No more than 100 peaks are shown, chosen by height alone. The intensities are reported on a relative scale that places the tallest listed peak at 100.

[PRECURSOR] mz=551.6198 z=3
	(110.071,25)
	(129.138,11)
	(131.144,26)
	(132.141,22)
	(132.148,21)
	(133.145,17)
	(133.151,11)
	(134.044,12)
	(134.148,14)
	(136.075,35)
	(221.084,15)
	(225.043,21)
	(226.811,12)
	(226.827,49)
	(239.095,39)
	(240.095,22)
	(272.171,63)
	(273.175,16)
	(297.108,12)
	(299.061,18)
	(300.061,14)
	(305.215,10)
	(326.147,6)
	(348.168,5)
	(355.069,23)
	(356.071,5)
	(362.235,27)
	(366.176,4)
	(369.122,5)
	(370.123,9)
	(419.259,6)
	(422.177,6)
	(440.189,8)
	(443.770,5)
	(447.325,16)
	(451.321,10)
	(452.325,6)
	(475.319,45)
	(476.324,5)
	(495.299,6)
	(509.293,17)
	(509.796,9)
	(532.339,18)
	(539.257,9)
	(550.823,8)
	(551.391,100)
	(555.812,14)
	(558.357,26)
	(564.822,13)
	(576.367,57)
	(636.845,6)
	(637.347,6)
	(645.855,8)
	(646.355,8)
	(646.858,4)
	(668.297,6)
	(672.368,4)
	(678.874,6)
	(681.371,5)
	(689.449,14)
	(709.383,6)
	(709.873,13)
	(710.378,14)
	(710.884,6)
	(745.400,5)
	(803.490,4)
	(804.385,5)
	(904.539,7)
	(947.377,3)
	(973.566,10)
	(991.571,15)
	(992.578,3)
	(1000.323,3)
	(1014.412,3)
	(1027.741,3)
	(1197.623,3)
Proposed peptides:
#1 [TMTpro]-GITINTSHVEYD, 99%
Formula: C66[13C]7H114N16[15N]2O25 | Theoretical neutral mass: 1651.8378 Da | Error: -0.1 ppm | Intensity explained: 44% | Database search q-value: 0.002 | Observed mass: 1651.838 Da | Order not fixed by the main ion series: V9-E10, Y11-D12
Peak identities:
110.07 → immonium H
129.14 → reporter
131.14 → reporter
132.14 → reporter
132.15 → reporter
133.15 → reporter
133.15 → reporter
134.15 → reporter
136.08 → immonium Y
297.11 → y2
305.22 → tag ion
326.15 → int. TSH
348.17 → int. HVE-H2O
362.24 → b1
366.18 → int. HVE
440.19 → int. NTSH
447.33 → a2
475.32 → b2
476.32 → b2 13C
555.81 → b8-H2O^2
558.36 → b3-H2O
564.82 → b8^2
576.37 → b3
678.87 → b10^2
689.45 → b4
803.49 → b5
904.54 → b6
947.38 → y8-NH3
973.57 → b7-H2O
991.57 → b7
992.58 → b7 13C

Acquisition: The proteins were cleaved with trypsin. Source instrument: Orbitrap Fusion Lumos.